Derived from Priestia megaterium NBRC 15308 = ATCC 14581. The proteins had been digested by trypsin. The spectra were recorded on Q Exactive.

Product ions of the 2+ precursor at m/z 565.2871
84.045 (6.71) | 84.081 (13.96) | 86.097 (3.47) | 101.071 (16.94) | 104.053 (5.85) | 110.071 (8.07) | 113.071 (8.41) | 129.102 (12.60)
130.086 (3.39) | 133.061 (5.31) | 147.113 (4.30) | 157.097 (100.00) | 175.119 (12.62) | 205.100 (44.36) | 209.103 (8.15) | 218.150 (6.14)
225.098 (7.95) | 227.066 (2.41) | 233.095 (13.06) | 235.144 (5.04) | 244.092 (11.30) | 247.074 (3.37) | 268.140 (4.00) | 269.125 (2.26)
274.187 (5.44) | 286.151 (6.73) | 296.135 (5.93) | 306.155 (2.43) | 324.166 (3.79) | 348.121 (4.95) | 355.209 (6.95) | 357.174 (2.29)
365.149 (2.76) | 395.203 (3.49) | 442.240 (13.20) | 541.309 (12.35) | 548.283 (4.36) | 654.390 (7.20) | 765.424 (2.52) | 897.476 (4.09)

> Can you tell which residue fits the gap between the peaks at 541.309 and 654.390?
The spacing comes out at 113.081. That corresponds to leucine or isoleucine (L/I), residue mass 113.084.

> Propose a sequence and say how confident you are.
TMDQIVSHAK
Estimated confidence: 99%
Alternatives: none

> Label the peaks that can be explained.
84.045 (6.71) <Imm-Q-NH3> | 84.081 (13.96) <Imm-K-NH3> | 86.097 (3.47) <Imm-L/I> | 101.071 (16.94) <Imm-Q> | 104.053 (5.85) <Imm-M> | 110.071 (8.07) <Imm-H> | 113.071 (8.41) <?> | 129.102 (12.60) <y1-H2O>
130.086 (3.39) <y1-NH3> | 133.061 (5.31) <?> | 147.113 (4.30) <y1> | 157.097 (100.00) <?> | 175.119 (12.62) <?> | 205.100 (44.36) <a2> | 209.103 (8.15) <?> | 218.150 (6.14) <y2>
225.098 (7.95) <?> | 227.066 (2.41) <?> | 233.095 (13.06) <b2> | 235.144 (5.04) <?> | 244.092 (11.30) <?> | 247.074 (3.37) <?> | 268.140 (4.00) <?> | 269.125 (2.26) <?>
274.187 (5.44) <?> | 286.151 (6.73) <?> | 296.135 (5.93) <int(SHA)> | 306.155 (2.43) <int(VSH-H2O)> | 324.166 (3.79) <int(VSH)> | 348.121 (4.95) <b3> | 355.209 (6.95) <y3> | 357.174 (2.29) <int(DQI)>
365.149 (2.76) <?> | 395.203 (3.49) <int(VSHA)> | 442.240 (13.20) <y4> | 541.309 (12.35) <y5> | 548.283 (4.36) <?> | 654.390 (7.20) <y6> | 765.424 (2.52) <y7-NH3> | 897.476 (4.09) <y8>

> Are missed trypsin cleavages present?
It has none.

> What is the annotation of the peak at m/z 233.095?
The ion at m/z 233.095 is b2, corresponding to the first 2 residues (TM), charge 1+.

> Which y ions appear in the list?
y1, y2, y3, y4, y5, y6 and y8.